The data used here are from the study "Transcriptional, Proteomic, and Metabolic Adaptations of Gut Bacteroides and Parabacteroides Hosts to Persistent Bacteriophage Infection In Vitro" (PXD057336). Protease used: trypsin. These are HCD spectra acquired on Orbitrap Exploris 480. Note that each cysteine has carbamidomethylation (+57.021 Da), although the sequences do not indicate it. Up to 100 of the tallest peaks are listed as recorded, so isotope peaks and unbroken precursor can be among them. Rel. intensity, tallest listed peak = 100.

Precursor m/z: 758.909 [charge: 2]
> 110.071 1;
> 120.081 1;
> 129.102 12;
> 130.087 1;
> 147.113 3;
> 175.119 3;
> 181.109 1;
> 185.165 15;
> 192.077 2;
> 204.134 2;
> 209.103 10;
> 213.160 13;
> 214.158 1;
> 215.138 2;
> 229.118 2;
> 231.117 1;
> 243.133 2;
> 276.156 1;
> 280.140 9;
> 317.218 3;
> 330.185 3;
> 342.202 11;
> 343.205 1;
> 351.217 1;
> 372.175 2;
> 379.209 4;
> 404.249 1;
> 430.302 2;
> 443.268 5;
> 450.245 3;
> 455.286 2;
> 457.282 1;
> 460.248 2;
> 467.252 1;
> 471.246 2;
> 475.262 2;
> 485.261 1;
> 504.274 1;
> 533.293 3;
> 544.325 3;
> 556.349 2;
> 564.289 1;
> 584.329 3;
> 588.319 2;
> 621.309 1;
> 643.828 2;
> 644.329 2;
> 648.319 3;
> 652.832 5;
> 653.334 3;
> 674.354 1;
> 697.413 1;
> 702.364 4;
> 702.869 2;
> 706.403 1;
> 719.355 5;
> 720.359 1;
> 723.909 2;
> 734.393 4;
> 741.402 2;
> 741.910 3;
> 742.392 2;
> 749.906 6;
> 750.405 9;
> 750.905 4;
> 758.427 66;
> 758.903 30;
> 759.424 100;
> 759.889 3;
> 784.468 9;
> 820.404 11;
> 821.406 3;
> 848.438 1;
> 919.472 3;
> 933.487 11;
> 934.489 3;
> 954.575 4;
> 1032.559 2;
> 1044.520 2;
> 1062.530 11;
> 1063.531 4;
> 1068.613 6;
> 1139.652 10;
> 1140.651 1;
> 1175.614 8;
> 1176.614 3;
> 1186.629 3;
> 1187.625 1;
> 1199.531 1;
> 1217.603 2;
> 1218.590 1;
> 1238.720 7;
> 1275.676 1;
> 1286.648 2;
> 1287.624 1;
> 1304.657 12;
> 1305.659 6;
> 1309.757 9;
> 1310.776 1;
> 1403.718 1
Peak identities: 147.113: y1, 276.156: y2, 404.249: y3, 533.293: y4, 648.319: y5, 719.355: y6, 820.404: y7, 933.487: y8, 467.252: y8^2, 1062.530: y9, 1175.614: y10, 1304.657: y11, 652.832: y11^2, 1403.718: y12, 702.364: y12^2, 213.160: b2, 342.202: b3, 455.286: b4, 584.329: b5, 697.413: b6, 129.102: y1-18, 130.087: y1-17, 1044.520: y9-18, 1286.648: y11-18, 1287.624: y11-17, 643.828: y11-18^2, 185.165: a2, 749.906: precursor-18^2, 758.903: precursor^2, 215.138: LT internal, 229.118: VE internal, 243.133: EL internal, 372.175: ELE internal, 471.246: VELE internal, 485.261: ELEL internal, 343.205: b3 isotope, 644.329: y11-18^2 isotope, 653.334: y11^2 isotope, 702.869: y12^2 isotope, 720.359: y6 isotope, 750.405: precursor-18^2 isotope, 750.905: precursor-18^2 2nd isotope, 821.406: y7 isotope, 934.489: y8 isotope, 1063.531: y9 isotope, 1176.614: y10 isotope, 1305.659: y11 isotope
Possible identities:
* IVELELTADEKEK (99%)
Mods: none
Formula: C66H113N15O25
Theoretical neutral mass: 1515.8032 Da
From protein: Malate dehydrogenase (mdh, A0AB37MF91)
Protein positions: 280-292
Precursor neutral mass: 1515.803 Da